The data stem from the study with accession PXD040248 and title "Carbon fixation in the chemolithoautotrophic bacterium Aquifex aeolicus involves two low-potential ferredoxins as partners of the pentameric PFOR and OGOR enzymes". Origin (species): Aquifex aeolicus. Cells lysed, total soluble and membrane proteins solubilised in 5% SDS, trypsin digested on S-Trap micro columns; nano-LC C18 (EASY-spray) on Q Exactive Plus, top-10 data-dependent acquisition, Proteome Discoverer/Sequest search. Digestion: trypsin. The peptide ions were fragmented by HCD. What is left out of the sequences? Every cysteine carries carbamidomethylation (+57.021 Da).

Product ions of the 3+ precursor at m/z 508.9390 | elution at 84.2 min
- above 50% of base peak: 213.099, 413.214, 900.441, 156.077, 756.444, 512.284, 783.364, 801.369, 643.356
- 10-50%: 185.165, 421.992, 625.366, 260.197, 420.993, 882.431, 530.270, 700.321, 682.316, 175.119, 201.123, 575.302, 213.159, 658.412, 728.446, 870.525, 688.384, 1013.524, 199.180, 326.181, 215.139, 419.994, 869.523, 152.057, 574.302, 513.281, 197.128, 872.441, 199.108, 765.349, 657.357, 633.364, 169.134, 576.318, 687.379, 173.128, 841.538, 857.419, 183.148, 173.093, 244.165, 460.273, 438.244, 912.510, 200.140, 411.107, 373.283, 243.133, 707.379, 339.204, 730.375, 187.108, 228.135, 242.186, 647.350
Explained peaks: y1 = 156.077, y2 = 213.099, y3 = 326.181, y4 = 413.214, y5 = 512.284, y6 = 625.366, b6 = 700.321, b7 = 801.369, b8 = 900.441, b9 = 1013.524, b4-H2O = 438.244, b6-H2O = 682.316, b7-H2O = 783.364, b8-H2O = 882.431, a2 = 173.093, a8 = 872.441, int(TV-CO) = 173.128, int(VL-CO) = 185.165, int(VS) = 187.108, int(TV) = 201.123, int(VL) = 213.159
ID: EAVREDTVLVSIGH (99%)
Modifications: none | Matched intensity: 49% | From protein: cysteine desulfurase (nifS2, O66947) | Location: 143-156 | Taxon: Aquifex aeolicus | Measured neutral mass: 1523.795 Da